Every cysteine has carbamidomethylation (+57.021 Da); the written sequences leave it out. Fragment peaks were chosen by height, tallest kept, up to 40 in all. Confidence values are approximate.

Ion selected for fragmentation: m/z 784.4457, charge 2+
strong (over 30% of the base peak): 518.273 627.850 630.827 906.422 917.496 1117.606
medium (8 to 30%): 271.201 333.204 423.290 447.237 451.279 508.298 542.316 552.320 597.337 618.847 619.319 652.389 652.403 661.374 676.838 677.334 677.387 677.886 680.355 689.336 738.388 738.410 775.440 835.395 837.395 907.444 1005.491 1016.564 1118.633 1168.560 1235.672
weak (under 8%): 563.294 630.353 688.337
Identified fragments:
  917.50 y9
  1016.56 y10 +V
  1117.61 y11 +T
  627.85 y12²⁺ +H
  677.39 y13²⁺ +V
  552.32 b5
  738.41 b7 +VS
  1235.67 b12
  618.85 y12-H2O²⁺
  619.32 y12-NH3²⁺
  775.44 prec-H2O²⁺
  677.89 y13²⁺ M+1
Sequence: TLVHTVSVAVIDGTR - 0.90
PTMs: none | Formula: C68H118N20O22 | Precursor error: +2.5 ppm | Intensity explained: 40% | Bonds covered: 7 of 14 | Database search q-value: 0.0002 | Species: Mus musculus | Measured neutral mass: 1566.877 Da | Stretches of unproven order: T1-L2, V8-D12, G13-R15
Probably mixed in: ITPSYVAFTPEGER, 2+, precursor 783.89. Ions: y7 835.40, y8 906.42, y9 1005.49, y10 1168.56

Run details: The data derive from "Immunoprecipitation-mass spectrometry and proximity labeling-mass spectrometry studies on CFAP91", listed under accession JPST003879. The sample is from Mus musculus. Sample details: method: nanoLC-MS/MS, timsTOF Pro. For digestion, trypsin was used.